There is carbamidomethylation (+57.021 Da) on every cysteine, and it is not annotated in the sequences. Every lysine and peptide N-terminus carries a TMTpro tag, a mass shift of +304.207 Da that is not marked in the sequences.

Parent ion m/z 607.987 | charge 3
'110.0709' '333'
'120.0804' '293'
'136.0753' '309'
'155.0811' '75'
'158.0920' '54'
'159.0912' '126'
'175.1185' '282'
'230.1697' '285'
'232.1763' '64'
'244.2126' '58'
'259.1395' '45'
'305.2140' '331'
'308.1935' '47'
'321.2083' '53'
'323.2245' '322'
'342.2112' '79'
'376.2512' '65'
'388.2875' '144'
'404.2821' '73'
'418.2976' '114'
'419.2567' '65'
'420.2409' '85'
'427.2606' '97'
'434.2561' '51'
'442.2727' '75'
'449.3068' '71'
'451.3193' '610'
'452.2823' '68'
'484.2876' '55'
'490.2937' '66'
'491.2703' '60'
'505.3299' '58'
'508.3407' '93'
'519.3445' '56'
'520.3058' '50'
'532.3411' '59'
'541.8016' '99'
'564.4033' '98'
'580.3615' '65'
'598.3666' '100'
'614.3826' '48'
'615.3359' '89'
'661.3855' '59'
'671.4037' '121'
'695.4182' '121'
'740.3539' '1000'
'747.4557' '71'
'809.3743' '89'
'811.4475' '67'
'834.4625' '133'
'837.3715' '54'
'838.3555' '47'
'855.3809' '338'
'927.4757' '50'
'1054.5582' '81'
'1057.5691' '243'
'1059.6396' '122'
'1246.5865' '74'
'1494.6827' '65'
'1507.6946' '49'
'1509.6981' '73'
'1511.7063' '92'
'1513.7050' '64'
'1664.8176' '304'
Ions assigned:
| m/z | ion |
|---|---|
| 740.3539 | y5 |
| 855.3809 | y6 |
| 305.2140 | whole tag |
| 120.0804 | Imm-F |
| 175.1185 | y1 |
| 159.0912 | Imm-W |
| 541.8016 | b4++ |
| 615.3359 | b5++ |
| 420.2409 | b1 |
| 484.2876 | b3++ |
| 837.3715 | y6-H2O |
| 158.0920 | y1-NH3 |
| 838.3555 | y6-NH3 |
| 259.1395 | y2-NH3 |
Proposed peptide: DKDN(deam)FWMTR
Confidence: 0.99
Monoisotopic mass: 1820.9377 Da
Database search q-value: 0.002
Residues whose order the peaks leave open: K2-D3, W6-T8

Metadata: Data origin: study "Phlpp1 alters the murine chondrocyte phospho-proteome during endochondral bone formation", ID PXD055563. This one is from Mus musculus. Conditions of this sample: material: chondrocytes; extract: total protein (unenriched); fraction: 06. Digested with trypsin. Run on Orbitrap Fusion Lumos.